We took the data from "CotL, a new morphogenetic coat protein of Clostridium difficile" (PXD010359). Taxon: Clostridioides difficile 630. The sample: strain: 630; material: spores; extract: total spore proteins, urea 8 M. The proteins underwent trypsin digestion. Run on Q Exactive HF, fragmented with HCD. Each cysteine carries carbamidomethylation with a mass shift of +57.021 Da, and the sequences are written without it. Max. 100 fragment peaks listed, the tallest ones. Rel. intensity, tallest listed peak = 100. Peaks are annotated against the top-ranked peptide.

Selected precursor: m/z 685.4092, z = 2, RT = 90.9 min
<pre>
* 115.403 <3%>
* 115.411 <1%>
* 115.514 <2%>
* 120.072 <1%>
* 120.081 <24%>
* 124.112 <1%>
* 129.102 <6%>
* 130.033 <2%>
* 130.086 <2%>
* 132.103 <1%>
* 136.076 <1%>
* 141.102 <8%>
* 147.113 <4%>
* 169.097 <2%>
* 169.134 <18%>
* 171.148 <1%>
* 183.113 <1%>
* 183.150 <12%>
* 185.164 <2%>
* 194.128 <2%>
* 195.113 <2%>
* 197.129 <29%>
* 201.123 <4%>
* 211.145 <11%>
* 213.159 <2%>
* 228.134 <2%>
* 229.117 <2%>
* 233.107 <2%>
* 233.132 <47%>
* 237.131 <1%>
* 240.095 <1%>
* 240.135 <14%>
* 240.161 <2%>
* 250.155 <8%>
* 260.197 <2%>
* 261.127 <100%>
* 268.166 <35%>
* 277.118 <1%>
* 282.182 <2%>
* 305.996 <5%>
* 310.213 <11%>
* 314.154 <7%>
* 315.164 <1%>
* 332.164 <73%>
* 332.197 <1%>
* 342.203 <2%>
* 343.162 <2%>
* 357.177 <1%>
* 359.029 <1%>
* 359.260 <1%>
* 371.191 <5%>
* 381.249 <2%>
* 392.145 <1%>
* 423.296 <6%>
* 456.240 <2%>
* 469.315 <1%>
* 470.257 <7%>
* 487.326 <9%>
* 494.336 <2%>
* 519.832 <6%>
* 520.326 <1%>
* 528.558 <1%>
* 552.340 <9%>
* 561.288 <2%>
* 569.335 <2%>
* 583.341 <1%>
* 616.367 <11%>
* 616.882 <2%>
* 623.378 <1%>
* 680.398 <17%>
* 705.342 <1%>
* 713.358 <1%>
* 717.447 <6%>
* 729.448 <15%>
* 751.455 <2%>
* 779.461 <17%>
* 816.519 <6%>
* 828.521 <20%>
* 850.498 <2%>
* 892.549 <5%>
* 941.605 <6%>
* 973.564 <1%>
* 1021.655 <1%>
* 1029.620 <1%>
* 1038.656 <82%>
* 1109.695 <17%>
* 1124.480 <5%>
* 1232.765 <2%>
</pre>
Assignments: 129.102 (y1-H2O+), 130.086 (y1-NH3+), 141.102 (AP-CO internal), 147.113 (y1+), 169.097 (AP internal), 183.150 (PI-CO internal), 185.164 (IV-CO internal), 197.129 (b2-CH4SO+), 211.145 (PI internal), 213.159 (IV internal), 228.134 (QV internal), 233.132 (a2+), 260.197 (y2+), 261.127 (b2+), 268.166 (b3-CH4SO+), 282.182 (LAP internal), 310.213 (PIV internal), 314.154 (b3-H2O+), 332.164 (b3+), 342.203 (VLE internal), 357.177 (EQV internal), 371.191 (LEQ internal), 381.249 (APIV internal), 423.296 (PIVL internal), 469.315 (y4-H2O+), 487.326 (y4+), 519.832 (y9++), 552.340 (PIVLE internal), 616.367 (y5+), 680.398 (PIVLEQ internal), 729.448 (y6+), 828.521 (y7+), 941.605 (y8+), 1038.656 (y9+), 1109.695 (y10+)
Top hit: M(+15.99)LAPIVLEQVLK [confident, 99%]
Modifications: oxidation on M1 | Monoisotopic mass: 1368.8051 Da | Precursor mass error: -0.9 ppm | Bonds covered: 9 of 11 | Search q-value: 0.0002 | Protein match: Tetracycline resistance protein Tn5397 (tetM, Q188V1) | Protein positions: 518-529 | Taxon: Clostridioides difficile | Measured neutral mass: 1368.804 Da | Order not shown by the fragments: M1-L2, Q9-V10